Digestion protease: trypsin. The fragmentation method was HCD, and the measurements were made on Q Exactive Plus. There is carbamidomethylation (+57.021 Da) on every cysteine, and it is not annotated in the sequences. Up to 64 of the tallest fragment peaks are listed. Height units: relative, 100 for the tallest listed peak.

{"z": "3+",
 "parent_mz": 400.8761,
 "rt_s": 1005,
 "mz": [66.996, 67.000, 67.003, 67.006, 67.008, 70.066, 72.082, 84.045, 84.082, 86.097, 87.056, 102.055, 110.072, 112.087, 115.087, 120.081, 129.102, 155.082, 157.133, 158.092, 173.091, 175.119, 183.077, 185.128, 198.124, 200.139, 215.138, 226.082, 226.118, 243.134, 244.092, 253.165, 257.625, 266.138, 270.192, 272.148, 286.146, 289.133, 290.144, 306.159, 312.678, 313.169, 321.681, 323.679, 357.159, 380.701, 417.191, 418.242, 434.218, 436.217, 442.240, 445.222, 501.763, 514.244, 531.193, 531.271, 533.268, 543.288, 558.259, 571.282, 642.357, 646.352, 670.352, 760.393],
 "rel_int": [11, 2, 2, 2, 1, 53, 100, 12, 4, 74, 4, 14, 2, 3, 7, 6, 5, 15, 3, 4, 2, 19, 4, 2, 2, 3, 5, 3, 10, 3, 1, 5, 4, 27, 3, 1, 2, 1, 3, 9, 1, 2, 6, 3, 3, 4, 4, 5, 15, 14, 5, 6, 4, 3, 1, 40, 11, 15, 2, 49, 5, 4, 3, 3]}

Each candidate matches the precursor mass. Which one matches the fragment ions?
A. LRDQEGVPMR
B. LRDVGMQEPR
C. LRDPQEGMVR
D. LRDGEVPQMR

Answer: D

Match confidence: 0.99
Identified fragments:
  175.119 y1
  306.159 y2
  434.218 y3
  531.271 y4
  266.138 y4 2+
  270.192 b2
  442.240 b4
  571.282 b5
  286.146 b5 2+
  670.352 b6
  158.092 y1-NH3
  289.133 y2-NH3
  417.191 y3-NH3
  514.244 y4-NH3
  257.625 y4-NH3 2+
  253.165 b2-NH3
  543.288 a5
  642.357 a6
  198.124 internal-PQ-CO
  226.118 internal-PQ
  357.159 internal-PQM
  70.066 Imm-P
  72.082 Imm-V
  84.045 Imm-E-H2O
  86.097 Imm-L/I
  102.055 Imm-E
  112.087 Imm-R-NH3
Probable co-eluting peptide: EALENLDKDR, charge 3, m/z 401.54; its peaks: y2 290.144, y3 418.242, y4 533.268, y5 646.352, y6 760.393